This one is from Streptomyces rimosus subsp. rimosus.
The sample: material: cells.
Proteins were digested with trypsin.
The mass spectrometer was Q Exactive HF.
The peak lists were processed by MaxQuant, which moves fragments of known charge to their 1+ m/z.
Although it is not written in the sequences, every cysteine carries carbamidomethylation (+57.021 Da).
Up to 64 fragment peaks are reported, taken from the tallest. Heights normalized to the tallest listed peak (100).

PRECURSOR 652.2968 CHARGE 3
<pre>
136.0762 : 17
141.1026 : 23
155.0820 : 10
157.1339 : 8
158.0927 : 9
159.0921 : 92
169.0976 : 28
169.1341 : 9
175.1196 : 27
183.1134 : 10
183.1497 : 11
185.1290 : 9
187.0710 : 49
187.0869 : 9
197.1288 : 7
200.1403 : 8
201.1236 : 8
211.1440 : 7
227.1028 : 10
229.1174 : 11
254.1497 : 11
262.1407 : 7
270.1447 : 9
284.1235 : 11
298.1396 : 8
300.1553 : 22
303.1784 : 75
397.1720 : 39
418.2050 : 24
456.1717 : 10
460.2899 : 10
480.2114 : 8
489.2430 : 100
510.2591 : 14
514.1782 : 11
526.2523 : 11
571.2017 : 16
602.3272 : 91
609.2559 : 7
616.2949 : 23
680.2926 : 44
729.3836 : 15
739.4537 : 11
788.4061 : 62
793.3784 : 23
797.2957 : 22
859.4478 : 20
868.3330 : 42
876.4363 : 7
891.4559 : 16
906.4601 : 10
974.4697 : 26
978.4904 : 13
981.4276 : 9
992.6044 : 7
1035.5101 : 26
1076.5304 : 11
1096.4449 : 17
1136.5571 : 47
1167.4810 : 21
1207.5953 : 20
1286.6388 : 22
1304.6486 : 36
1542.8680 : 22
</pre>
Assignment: GPEGDDPEALDAWLADGAR (confidence 0.99)
Modified residues: none | Calculated monoisotopic mass: 1953.8704 Da | Error: -1.0 ppm | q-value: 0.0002 | Source protein: Maleylpyruvate isomerase family mycothiol-dependent enzyme (SRIMR7_28750, A0ABY3Z8P5) | Location: 82-100 | Organism: Streptomyces rimosus | Observed mass: 1953.869 Da | Order not shown by the fragments: G1-P2, G4-D5, P7-E8, G17-A18
Assignments:
- 175.1196: y1+
- 303.1784: y3+
- 418.2050: y4+
- 489.2430: y5+
- 602.3272: y6+
- 788.4061: y7+
- 859.4478: y8+
- 974.4697: y9+
- 155.0820: b2+
- 284.1235: b3+
- 456.1717: b5+
- 571.2017: b6+
- 797.2957: b8+
- 868.3330: b9+
- 1096.4449: b11+
- 1167.4810: b12+
- 158.0927: y1-NH3+
- 157.1339: AL-CO internal
- 185.1290: AL internal
- 187.0710: EG internal
- 201.1236: LD-CO internal
- 227.1028: PE internal
- 229.1174: LD internal
- 298.1396: PEA internal
- 300.1553: ALD internal
- 514.1782: PEGDD internal
- 526.2523: PEALD internal
- 159.0921: Imm-W